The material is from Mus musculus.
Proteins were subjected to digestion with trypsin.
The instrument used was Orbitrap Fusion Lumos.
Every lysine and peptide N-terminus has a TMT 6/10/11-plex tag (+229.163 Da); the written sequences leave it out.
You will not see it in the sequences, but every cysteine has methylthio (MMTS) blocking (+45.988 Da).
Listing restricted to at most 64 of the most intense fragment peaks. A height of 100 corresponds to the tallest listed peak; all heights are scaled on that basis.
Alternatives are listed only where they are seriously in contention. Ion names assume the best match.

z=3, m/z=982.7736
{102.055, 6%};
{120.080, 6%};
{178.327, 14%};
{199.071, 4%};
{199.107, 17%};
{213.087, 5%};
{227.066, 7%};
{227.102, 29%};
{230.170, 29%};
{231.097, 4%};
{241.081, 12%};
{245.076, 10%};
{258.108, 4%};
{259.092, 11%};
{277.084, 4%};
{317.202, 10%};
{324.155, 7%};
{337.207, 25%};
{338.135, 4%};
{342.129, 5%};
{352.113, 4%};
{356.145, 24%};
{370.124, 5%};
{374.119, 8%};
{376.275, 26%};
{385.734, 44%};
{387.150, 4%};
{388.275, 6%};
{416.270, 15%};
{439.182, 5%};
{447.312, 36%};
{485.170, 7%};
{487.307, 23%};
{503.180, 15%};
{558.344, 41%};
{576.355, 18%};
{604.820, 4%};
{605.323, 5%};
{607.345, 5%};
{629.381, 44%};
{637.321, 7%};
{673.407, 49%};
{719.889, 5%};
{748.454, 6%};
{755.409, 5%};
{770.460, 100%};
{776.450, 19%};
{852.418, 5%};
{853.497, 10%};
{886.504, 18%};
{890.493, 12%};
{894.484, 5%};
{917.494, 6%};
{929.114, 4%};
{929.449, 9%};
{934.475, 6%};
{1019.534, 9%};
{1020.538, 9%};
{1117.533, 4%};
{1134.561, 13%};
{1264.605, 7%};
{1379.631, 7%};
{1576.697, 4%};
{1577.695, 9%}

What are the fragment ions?
y1 +K 376.28, y2 +A 447.31, y3 +E 576.36, y4 +P 673.41, y4²⁺ 337.21, y5 +P 770.46, y5²⁺ 385.73, y6 +M[Oxidation] 917.49, b1 +S 317.20, b2 +V 416.27, b3 +A 487.31, b4 +A 558.34, b5 +A 629.38, b6 +F 776.45, b7 +N 890.49, b8 +E 1019.53, b9 +D 1134.56, y6-CH4SO 853.50, b9-NH3 1117.53, b13-H3PO4 1576.70, a2 388.28, a6 748.45, internal EP-CO 199.11, internal ED-H2O 227.07, internal EP 227.10, internal EE-CO 231.10, internal EE-H2O 241.08, internal ED 245.08, internal EE 259.09, internal EM[Oxidation] 277.08, internal PPE 324.16, internal EPE-H2O 338.14, internal EPE 356.15, internal EDE 374.12, internal PEEM[Oxidation] 503.18, imm E 102.06, imm F 120.08, intact tag 230.17, b8 iso1 1020.54

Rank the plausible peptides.
- SVAAAFNEDEDS[Phospho]EPEEM[Oxidation]PPEAK | 99%

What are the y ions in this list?
y1, y2, y3, y4, y5 and y6.

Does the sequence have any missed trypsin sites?
No missed sites.

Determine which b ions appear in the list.
b1, b2, b3, b4, b5, b6, b7, b8 and b9.

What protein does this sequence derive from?
PEST proteolytic signal-containing nuclear protein (Pcnp, Q6P8I4), residues 108 to 129.